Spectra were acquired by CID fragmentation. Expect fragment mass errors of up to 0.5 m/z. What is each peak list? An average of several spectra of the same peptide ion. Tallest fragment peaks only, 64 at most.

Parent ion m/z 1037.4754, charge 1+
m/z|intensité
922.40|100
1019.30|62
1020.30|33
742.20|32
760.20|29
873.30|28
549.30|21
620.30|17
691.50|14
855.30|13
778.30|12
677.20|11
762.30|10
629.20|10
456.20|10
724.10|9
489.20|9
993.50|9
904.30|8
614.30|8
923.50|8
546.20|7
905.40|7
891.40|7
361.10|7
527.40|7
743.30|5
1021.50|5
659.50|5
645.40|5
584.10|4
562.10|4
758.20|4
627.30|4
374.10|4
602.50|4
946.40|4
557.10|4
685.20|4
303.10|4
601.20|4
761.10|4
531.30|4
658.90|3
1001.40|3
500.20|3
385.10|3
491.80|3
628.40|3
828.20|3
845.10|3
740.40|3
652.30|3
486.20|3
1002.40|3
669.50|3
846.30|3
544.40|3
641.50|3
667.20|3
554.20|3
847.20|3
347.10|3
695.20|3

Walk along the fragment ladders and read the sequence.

At charge 1+, a precursor m/z of 1037.4754 gives a neutral mass of 1036.468 Da.

From a start of water plus a proton (19.018), the y ions read from the C-terminal end:
y 549.30: +530.28 = a stretch of undetermined residues
y 620.30: +71.00 = A
y 691.50: +71.20 = A
y 762.30: +70.80 = A
y 922.40: +160.10 = a mass that would fit C + G
Between the last y ion and the whole peptide (MH+): 115.08 = D

Start at 1.007 (a proton) and follow the b series from the N-terminus:
b 489.20: +488.19 = a stretch of undetermined residues
b 677.20: +188.00 = a mass that would fit G + M, or S + T
b 778.30: +101.10 = T
Taking water and the last b ion from MH+ leaves 241.16 = a mass that would fit K/Q + L/I

These steps get as far as D{160.10}AAA{188.00}T{241.16}, leaving the gaps open.

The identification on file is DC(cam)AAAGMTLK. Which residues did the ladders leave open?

160.10: C(cam), 160.031 by calculation
188.00: GM, 188.062 by calculation
241.16: LK, 241.179 by calculation
The peptide's calculated mass is 1036.468 Da.

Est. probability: 0.99
Explained peaks:
922.40,y9
760.20,b8-H2O
873.30,b9-H2O
549.30,y5
620.30,y6
691.50,y7
778.30,b8
677.20,b7
762.30,y8
489.20,b5
923.50,y9 iso1
761.10,b8-H2O iso1